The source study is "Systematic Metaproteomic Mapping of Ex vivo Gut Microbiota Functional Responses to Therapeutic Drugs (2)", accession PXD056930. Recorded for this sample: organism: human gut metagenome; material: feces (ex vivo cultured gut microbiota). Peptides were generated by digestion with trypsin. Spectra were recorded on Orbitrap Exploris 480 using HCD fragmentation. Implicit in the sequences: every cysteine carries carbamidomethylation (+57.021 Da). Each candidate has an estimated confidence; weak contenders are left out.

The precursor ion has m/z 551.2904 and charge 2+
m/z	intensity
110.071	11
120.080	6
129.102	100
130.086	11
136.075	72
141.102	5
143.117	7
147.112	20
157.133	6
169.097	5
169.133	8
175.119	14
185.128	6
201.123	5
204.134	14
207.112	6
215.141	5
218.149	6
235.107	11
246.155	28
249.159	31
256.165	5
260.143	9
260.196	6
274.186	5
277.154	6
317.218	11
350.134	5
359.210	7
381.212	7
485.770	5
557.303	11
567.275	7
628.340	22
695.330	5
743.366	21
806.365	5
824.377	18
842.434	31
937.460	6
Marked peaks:
175.119	y1 +R
246.155	y2 +A
557.303	y5 +PVD
628.340	y6 +A
743.366	y7 +D
842.434	y8 +V
485.770	y9^2 +K
260.143	b2 +MK
359.210	b3 +V
Peptide candidates:
#1 MKVDAPVDAR (almost certain)
Modifications: none; Theoretical neutral mass: 1100.5648 Da; Error: +1.3 ppm; Observed mass: 1100.566 Da; Residues the ladder does not order: P6-D8